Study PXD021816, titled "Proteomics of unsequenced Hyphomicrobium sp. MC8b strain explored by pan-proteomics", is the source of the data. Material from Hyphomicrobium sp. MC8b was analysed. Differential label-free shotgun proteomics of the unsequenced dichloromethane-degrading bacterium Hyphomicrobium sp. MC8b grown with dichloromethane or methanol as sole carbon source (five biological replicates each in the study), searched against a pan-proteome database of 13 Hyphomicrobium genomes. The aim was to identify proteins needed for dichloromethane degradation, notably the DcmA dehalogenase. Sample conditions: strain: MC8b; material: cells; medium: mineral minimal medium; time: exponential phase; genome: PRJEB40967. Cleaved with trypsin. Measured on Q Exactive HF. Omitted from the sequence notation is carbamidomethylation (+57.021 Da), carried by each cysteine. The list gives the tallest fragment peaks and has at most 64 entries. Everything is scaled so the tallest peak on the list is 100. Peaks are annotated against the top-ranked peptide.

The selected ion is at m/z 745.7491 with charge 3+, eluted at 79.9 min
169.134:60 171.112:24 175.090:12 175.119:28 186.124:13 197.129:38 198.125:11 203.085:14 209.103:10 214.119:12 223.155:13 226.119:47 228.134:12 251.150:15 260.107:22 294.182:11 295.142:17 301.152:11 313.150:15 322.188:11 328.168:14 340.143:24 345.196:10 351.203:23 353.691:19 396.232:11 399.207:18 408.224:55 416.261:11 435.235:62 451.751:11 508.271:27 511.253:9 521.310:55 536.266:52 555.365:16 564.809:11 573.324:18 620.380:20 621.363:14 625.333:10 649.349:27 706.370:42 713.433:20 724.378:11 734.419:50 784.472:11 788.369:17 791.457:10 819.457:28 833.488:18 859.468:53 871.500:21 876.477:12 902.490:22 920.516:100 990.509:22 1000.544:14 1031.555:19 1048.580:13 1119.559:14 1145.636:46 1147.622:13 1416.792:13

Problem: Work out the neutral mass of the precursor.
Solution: Subtract 1.00728 from the m/z and multiply the result by 3: 2234.225 Da.

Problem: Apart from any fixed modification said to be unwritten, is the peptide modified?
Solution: No, nothing to report.

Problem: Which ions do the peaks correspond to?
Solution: 169.134 int PV-CO, 171.112 b2, 175.090 int MA-CO, 186.124 int VN-CO, 197.129 int PV, 198.125 int PQ-CO, 203.085 int MA, 209.103 int AH, 214.119 int VN, 223.155 int HI-CO, 226.119 int PQ, 228.134 int LGG, 251.150 int HI, 294.182 y2, 295.142 int PQS-H2O, 301.152 int SVN, 313.150 int PQS, 322.188 int AHI, 328.168 int PVM, 340.143 int MAH, 351.203 y3, 353.691 b7^2+, 399.207 int PVMA, 408.224 y4, 451.751 y9-H2O^2+, 521.310 y5, 536.266 int PVMAH, 564.809 y11-NH3^2+, 573.324 y11^2+, 620.380 y6, 625.333 int PQSVNV, 649.349 b13-H2O^2+, 706.370 b7, 734.419 y7, 791.457 a8, 819.457 b8, 833.488 y8, 876.477 b9, 920.516 y9, 1031.555 y10-NH3, 1048.580 y10, 1145.636 y11, 1416.792 y14

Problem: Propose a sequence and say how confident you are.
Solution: GIPVMAHIGLTPQSVNVLGGFK
Probability correct: 99%

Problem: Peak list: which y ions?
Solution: y2, y3, y4, y5, y6, y7, y8, y9, y10, y11 and y14.

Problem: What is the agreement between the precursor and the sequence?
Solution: Calculated m/z: 745.7488; error: +0.4 ppm.

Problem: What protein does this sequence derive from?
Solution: 3-methyl-2-oxobutanoate hydroxymethyltransferase (panB, A0A1I7NJC1, Hyphomicrobium facile), residues 136 to 157 (other genes whose proteins hold it: 1).

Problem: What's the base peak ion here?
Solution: m/z 920.516 is assigned as y9, that is, the last 9 residues (SVNVLGGFK), charge 1+.